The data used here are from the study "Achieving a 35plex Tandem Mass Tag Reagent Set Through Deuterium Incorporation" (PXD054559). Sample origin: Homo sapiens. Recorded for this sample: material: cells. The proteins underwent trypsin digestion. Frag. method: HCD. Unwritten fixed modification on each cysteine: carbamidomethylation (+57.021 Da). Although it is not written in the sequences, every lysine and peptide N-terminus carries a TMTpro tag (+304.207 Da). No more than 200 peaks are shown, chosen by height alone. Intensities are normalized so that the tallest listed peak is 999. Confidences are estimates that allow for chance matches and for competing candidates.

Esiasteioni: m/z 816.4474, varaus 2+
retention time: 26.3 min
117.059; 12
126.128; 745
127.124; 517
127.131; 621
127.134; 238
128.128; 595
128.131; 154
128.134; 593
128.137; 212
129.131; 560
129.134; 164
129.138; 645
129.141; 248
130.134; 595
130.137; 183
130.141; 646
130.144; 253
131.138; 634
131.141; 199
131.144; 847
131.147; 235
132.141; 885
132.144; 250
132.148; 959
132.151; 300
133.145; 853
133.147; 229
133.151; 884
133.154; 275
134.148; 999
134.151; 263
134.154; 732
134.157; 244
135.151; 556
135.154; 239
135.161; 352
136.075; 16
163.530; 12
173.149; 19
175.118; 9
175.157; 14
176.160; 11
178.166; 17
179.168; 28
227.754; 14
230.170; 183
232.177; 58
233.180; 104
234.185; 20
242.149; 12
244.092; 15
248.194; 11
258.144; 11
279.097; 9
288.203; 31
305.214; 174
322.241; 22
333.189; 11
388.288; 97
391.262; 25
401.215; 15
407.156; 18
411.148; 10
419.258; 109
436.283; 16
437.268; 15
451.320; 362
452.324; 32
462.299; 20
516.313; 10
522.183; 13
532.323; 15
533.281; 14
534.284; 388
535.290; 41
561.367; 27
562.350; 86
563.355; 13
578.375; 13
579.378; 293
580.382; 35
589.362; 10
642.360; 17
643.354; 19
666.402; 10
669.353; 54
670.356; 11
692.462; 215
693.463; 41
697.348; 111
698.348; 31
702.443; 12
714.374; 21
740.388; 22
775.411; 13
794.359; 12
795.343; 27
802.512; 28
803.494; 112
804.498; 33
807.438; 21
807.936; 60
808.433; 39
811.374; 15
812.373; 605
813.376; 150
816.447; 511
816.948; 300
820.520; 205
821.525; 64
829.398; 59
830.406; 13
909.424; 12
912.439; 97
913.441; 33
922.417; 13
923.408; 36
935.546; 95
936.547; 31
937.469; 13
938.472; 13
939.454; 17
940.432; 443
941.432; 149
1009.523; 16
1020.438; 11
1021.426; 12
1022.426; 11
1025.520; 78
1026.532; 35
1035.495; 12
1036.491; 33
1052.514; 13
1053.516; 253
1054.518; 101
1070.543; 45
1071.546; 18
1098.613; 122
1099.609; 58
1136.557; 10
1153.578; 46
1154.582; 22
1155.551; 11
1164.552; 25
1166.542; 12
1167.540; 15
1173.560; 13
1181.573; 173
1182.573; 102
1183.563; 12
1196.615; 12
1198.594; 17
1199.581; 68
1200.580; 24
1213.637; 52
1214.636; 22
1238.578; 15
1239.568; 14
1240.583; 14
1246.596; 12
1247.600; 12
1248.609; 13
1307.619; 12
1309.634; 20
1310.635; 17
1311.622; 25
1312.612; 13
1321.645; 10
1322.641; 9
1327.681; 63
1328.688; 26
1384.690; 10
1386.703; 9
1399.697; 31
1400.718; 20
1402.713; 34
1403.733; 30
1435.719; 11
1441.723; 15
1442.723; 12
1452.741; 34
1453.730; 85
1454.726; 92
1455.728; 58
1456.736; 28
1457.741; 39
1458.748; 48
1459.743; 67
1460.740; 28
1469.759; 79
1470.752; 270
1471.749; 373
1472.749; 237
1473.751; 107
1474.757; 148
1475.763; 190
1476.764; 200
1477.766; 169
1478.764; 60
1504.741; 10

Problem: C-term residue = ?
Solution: Lysine, K.

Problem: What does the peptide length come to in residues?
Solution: Residues: 8.

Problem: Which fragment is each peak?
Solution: 134.148 = reporter; 132.148 = reporter; 132.141 = reporter; 133.151 = reporter; 133.145 = reporter; 131.144 = reporter; 126.128 = reporter; 134.154 = reporter; 130.141 = reporter; 129.138 = reporter; 131.138 = reporter; 127.131 = reporter; 812.373 = b4; 130.134 = reporter; 128.128 = reporter; 128.134 = reporter; 129.131 = reporter; 135.151 = reporter; 127.124 = reporter; 816.447 = p^2+; 940.432 = b5; 534.284 = b2; 451.320 = y1; 135.161 = reporter; 132.151 = reporter; 816.948 = p^2+ isotope; 579.378 = y2; 133.154 = reporter; 134.151 = reporter; 1053.516 = b6; 130.144 = reporter; 132.144 = reporter; 129.141 = reporter; 134.157 = reporter; 135.154 = reporter; 127.134 = reporter; 131.147 = reporter; 133.147 = reporter; 692.462 = y3; 128.137 = reporter; 820.520 = y4; 131.141 = reporter; 130.137 = reporter; 305.214 = tag ion; 1181.573 = b7; 129.134 = reporter; 128.131 = reporter; 813.376 = b4 isotope; 941.432 = b5 isotope; 1098.613 = y6; 803.494 = y4-NH3; 697.348 = b3; 419.258 = b1; 1182.573 = b7 isotope; 1054.518 = b6 isotope; 912.439 = a5; 935.546 = y5; 562.350 = y2-NH3; 1025.520 = a6; 821.525 = y4 isotope; 807.936 = p-NH3^2+; 1099.609 = y6 isotope; 669.353 = a3; 1213.637 = y7; 1153.578 = a7; 693.463 = y3 isotope; 535.290 = b2 isotope; 808.433 = p-NH3^2+ isotope; 923.408 = b5-NH3; 1026.532 = a6 isotope; 580.382 = y2 isotope; 804.498 = y4-NH3 isotope; 913.441 = a5 isotope; 1036.491 = b6-NH3; 452.324 = y1 isotope; 936.547 = y5 isotope; 698.348 = b3 isotope; 802.512 = y4-H2O; 795.343 = b4-NH3; 561.367 = y2-H2O; 391.262 = a1; 1164.552 = b7-NH3; 1154.582 = a7 isotope; 1214.636 = y7 isotope; 807.438 = p-H2O^2+; 407.156 = internal YDQ; 136.075 = imm. Y; 244.092 = internal DQ; 522.183 = internal DYDQ; 563.355 = y2-NH3 isotope; 922.417 = b5-H2O; 1196.615 = y7-NH3; 242.149 = internal QL; 794.359 = b4-H2O; 670.356 = a3 isotope; 279.097 = internal DY

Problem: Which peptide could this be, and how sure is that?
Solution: NDYDQLQK 0.99